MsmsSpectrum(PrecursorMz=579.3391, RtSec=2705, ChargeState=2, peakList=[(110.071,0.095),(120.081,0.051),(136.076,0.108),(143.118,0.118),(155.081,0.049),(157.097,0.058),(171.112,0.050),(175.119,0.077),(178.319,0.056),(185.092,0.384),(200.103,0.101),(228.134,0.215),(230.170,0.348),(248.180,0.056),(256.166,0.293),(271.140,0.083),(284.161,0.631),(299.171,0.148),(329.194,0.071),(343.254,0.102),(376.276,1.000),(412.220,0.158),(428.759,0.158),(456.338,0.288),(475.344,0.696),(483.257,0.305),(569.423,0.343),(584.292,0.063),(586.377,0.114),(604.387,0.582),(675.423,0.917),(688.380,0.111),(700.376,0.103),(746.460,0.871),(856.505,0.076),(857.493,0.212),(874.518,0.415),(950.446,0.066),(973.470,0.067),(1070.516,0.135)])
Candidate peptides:
1. [+42.0106]-AAVQAAEVK[+229.1629], 99%
Modified residues: acetylation on the N-terminus and a TMT 6/10/11-plex tag on K9
Bond coverage: 7 of 8
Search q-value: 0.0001
From protein: Lysine--tRNA ligase (KARS1, Q15046)
Observed mass: 1156.664 Da
Peak assignments: y1 = 376.276; y4 = 675.423; y5 = 746.460; y2 = 475.344; b3 = 284.161; y3 = 604.387; y6 = 874.518; b2 = 185.092; intact tag = 230.170; b5 = 483.257; a3 = 256.166; int(VQ) = 228.134; y6-NH3 = 857.493; b4 = 412.220; y6-H2O^2 = 428.759; int(AVQ) = 299.171; int(AV-CO) = 143.118; y3-H2O = 586.377; int(QA) = 200.103; int(QAA) = 271.140; y6-H2O = 856.505; a2 = 157.097; int(AV) = 171.112

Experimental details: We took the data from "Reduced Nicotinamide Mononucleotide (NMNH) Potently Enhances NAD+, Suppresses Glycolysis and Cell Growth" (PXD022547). The sample was taken from Homo sapiens. Recorded for this sample: material: cultured cells. Protease: trypsin. Note that the data were acquired on Orbitrap Fusion Lumos with HCD fragmentation.